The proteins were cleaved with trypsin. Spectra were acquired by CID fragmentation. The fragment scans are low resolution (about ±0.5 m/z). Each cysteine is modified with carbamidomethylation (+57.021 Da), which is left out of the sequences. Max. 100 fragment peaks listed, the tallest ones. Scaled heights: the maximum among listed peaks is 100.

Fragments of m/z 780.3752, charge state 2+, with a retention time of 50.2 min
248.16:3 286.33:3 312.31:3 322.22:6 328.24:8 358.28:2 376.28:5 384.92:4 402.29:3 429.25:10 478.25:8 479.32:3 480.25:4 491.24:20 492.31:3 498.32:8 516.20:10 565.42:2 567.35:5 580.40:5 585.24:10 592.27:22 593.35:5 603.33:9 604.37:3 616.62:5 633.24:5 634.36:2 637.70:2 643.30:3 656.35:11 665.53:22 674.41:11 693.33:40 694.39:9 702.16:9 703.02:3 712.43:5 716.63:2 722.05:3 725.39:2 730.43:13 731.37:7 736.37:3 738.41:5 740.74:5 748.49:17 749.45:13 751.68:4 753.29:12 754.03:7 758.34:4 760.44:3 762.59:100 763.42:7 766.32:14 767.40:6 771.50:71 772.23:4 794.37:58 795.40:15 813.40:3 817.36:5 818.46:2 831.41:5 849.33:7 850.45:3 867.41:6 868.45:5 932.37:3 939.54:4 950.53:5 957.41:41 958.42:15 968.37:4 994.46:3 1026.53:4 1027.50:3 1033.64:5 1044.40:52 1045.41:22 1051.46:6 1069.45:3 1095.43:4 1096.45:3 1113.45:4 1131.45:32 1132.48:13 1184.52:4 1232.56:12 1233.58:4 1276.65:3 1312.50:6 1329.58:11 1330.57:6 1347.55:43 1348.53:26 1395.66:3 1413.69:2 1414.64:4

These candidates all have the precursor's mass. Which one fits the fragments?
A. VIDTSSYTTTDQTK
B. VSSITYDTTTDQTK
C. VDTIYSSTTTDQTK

(A)

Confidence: 0.99
Matched peaks:
248.16	y2 +TK
376.28	y3 +Q
491.24	y4 +D
592.27	y5 +T
693.33	y6 +T
794.37	y7 +T
957.41	y8 +Y
1044.40	y9 +S
1131.45	y10 +S
1232.56	y11 +T
1347.55	y12 +D
674.41	y12++
328.24	b3 +VID
429.25	b4 +T
516.20	b5 +S
603.33	b6 +S
766.32	b7 +Y
867.41	b8 +T
968.37	b9 +T
1069.45	b10 +T
1184.52	b11 +D
1312.50	b12 +Q
1413.69	b13 +T
358.28	y3-H2O
1026.53	y9-H2O
1113.45	y10-H2O
1329.58	y12-H2O
498.32	b5-H2O
585.24	b6-H2O
849.33	b8-H2O
1051.46	b10-H2O
1395.66	b13-H2O
771.50	p-H2O++
492.31	y4 isotope
593.35	y5 isotope
604.37	b6 isotope
694.39	y6 isotope
767.40	b7 isotope
795.40	y7 isotope
850.45	b8-H2O isotope
958.42	y8 isotope
1045.41	y9 isotope
1132.48	y10 isotope
1233.58	y11 isotope
1348.53	y12 isotope